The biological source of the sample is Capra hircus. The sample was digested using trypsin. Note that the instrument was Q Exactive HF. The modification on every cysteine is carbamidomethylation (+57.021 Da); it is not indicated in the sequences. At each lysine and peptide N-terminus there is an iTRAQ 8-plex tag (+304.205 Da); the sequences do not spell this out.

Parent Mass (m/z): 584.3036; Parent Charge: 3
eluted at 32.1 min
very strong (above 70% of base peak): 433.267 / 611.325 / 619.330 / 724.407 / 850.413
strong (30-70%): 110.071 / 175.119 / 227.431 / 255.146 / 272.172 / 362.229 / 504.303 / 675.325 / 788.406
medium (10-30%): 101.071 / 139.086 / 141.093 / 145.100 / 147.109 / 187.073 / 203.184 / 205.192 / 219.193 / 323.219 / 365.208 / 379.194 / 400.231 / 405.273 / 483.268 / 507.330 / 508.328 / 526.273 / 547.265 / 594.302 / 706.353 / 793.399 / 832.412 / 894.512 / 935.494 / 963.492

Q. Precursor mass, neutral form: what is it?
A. The m/z less the proton mass (1.00728), all multiplied by 3, is 1749.889 Da.

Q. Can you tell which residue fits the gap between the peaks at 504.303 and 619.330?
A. The two peaks differ by 115.027; this matches aspartate (D), residue mass 115.027.

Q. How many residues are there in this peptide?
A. 14 residues in total.

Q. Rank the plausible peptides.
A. GAADSSGLLQM[+15.9949]QPR
Conf.: very high, 99%

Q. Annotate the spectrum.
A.
175.119  y1
272.172  y2
400.231  y3
547.265  y4
675.325  y5
788.406  y6
362.229  b1
433.267  b2
504.303  b3
619.330  b4
793.399  b6
850.413  b7
963.492  b8
255.146  y2-NH3
483.268  y4-CH4SO
611.325  y5-CH4SO
724.407  y6-CH4SO
894.512  y8-CH4SO
832.412  b7-H2O
405.273  a2
187.073  int(AD)
101.071  immonium Q

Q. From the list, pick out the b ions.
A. b1, b2, b3, b4, b6, b7 and b8.

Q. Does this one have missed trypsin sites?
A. Missed cleavages: none.

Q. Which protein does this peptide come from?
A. Tensin 3 (TNS3, A0A452GB96), residues 708 to 721 (shared; other genes: 1).

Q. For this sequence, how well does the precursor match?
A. The m/z should be 584.3068 in theory, so the error is -5.5 ppm.